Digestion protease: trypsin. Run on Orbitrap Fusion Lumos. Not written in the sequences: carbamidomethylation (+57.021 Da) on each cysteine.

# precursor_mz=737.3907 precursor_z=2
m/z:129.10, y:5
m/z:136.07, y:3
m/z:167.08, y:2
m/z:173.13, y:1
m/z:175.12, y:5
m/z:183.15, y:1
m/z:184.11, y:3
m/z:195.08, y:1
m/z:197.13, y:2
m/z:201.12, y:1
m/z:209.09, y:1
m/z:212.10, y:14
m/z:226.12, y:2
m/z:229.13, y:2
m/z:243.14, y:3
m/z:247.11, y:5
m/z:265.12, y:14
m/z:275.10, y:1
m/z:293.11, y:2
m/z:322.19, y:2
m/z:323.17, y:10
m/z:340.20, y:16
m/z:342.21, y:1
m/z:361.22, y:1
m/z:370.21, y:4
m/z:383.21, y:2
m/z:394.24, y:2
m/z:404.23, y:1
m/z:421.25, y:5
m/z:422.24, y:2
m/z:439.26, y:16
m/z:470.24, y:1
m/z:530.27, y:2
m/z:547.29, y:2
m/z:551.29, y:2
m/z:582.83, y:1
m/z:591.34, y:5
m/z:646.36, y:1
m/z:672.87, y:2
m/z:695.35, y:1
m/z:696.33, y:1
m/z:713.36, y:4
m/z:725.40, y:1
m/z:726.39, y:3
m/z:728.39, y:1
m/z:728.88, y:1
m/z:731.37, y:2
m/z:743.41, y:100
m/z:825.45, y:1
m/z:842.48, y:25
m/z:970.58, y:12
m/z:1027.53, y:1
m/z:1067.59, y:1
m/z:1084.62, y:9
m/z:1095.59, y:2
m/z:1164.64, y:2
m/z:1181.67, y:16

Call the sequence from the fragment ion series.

Precursor record: m/z 737.3907 | charge 2+ | neutral mass 1472.767 Da.

From the C-terminus, the y series, with water plus one proton (19.018) as its origin:
y1 175.12: +156.10 = R
y3 361.22: +186.10 = a gap consistent with S + V
y4 547.29: +186.07 = W
y5 646.36: +99.07 = V
y6 743.41: +97.05 = P
y7 842.48: +99.07 = V
y8 970.58: +128.10 = K
y9 1084.62: +114.04 = N
y10 1181.67: +97.05 = P
Last y ion to whole peptide (MH+): 292.10 = a gap consistent with E + Y

Beginning at a proton (1.007), read the b ions from the N-terminus:
b2 293.11: +292.10 = a gap consistent with E + Y
b? 731.37: +438.26 = a gap, not read here

Result: <gap 292.10>PNKVPVW<gap 186.10>R, incomplete where a mass is shown.

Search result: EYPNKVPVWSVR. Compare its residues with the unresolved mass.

EY accounts for the 292.10 gap (calc. 292.106).
SV accounts for the 186.10 gap (calc. 186.100).
The whole peptide comes to 1472.778 Da, against 1472.767 measured.

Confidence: confident
Labelled peaks: y6 at 743.41 | y7 at 842.48 | y10 at 1181.67 | int. PNKV at 439.26 | int. PNK at 340.20 | int. PN at 212.10 | a2 at 265.12 | y8 at 970.58 | y9 at 1084.62 | y1 at 175.12 | y10^2 at 591.34 | b6-18 at 713.36 | int. NK at 243.14 | y6-17 at 726.39 | imm(Y) at 136.07 | int. PN-28 at 184.11 | int. VP at 197.13 | y4 at 547.29 | b2 at 293.11 | int. PVW at 383.21 | y10-17 at 1164.64 | b6 at 731.37 | y4-17 at 530.27 | y11^2 at 672.87 | prec-17^2 at 728.88 | y3 at 361.22 | int. PVWS at 470.24 | prec-18^2 at 728.39 | y6-18 at 725.40 | int. NKV at 342.21 | y7-17 at 825.45 | y5 at 646.36 | y9-17 at 1067.59 | b2-18 at 275.10 | y10-17^2 at 582.83